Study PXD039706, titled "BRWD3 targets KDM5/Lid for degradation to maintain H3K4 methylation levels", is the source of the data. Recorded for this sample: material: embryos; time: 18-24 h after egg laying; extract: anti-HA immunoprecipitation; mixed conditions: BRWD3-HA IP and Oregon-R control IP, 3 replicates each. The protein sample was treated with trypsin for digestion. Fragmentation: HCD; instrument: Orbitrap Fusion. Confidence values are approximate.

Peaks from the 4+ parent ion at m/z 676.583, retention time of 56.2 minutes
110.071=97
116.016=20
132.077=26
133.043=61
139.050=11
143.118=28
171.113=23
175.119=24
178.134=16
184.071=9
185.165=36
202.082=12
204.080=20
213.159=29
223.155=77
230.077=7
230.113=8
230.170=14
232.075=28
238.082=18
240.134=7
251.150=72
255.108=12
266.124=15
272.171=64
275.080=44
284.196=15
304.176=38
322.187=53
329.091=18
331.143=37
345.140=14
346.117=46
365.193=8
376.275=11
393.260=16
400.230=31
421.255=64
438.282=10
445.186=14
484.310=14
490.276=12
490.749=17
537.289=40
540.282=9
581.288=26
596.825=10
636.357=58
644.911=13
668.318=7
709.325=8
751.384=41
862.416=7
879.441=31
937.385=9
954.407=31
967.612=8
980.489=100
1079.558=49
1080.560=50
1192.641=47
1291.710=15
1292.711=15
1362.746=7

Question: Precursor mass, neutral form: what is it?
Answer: In daltons, 2702.303, from (m/z − 1.00728) × 4.

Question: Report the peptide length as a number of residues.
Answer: 24 residues in total.

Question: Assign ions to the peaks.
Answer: 175.119 = y1, 272.171 = y2, 400.230 = y3, 537.289 = y4, 636.357 = y5, 751.384 = y6, 879.441 = y7, 980.489 = y8, 490.749 = y8++, 1079.558 = y9, 540.282 = y9++, 1192.641 = y10, 596.825 = y10++, 1291.710 = y11, 1362.746 = y12, 251.150 = b2, 322.187 = b3, 421.255 = b4, 581.288 = b5, 668.318 = b6, 954.407 = b9, 862.416 = b16++, 304.176 = b3-H2O, 937.385 = b9-NH3, 223.155 = a2, 393.260 = a4, 143.118 = internal AV-CO, 171.113 = internal AV, 184.071 = internal SN-H2O, 185.165 = internal VL-CO, 202.082 = internal SN, 204.080 = internal C[Carbamidomethyl]A-CO, 213.159 = internal VL, 230.077 = internal ND, 230.113 = internal TQ, 232.075 = internal C[Carbamidomethyl]A, 266.124 = internal HQ, 275.080 = internal NC[Carbamidomethyl], 284.196 = internal IAV, 331.143 = internal AVC[Carbamidomethyl], 345.140 = internal TQD, 346.117 = internal NC[Carbamidomethyl]A, 365.193 = internal VHQ, 445.186 = internal GLNC[Carbamidomethyl], 110.071 = imm. H, 133.043 = imm. C(cam), 1080.560 = y9 iso1, 1292.711 = y11 iso1

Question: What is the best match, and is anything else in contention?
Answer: HIAVC[Carbamidomethyl]SNDGLNC[Carbamidomethyl]AVLVTQDVHQPR
How sure: 0.99

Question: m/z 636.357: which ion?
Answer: mz=636.357; ion=y5; description=the last 5 residues (VHQPR), charge 1+

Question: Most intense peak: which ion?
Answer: Peak m/z 980.489 -> y8: the last 8 residues (TQDVHQPR), charge 1+.